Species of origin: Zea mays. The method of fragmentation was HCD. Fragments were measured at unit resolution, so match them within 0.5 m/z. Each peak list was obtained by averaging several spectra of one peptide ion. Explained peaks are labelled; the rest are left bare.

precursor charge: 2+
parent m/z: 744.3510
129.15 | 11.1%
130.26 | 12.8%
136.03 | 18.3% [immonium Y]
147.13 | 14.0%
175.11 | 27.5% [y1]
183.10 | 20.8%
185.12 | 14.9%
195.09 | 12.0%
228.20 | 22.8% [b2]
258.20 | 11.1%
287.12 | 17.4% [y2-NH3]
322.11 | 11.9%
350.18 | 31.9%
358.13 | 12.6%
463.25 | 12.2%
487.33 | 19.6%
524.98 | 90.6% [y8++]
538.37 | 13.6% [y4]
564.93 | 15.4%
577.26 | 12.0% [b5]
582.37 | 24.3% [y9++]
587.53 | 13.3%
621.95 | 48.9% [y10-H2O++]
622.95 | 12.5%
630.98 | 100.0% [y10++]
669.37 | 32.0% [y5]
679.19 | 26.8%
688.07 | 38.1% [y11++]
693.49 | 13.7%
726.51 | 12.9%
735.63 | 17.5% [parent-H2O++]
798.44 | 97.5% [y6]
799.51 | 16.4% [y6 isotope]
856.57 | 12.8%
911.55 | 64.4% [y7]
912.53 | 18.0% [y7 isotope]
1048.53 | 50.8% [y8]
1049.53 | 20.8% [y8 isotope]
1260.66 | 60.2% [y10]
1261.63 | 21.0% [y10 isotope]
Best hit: INPDHIEMYAER
Reliability: 99%
Order not fixed by the main ion series: Y9-E11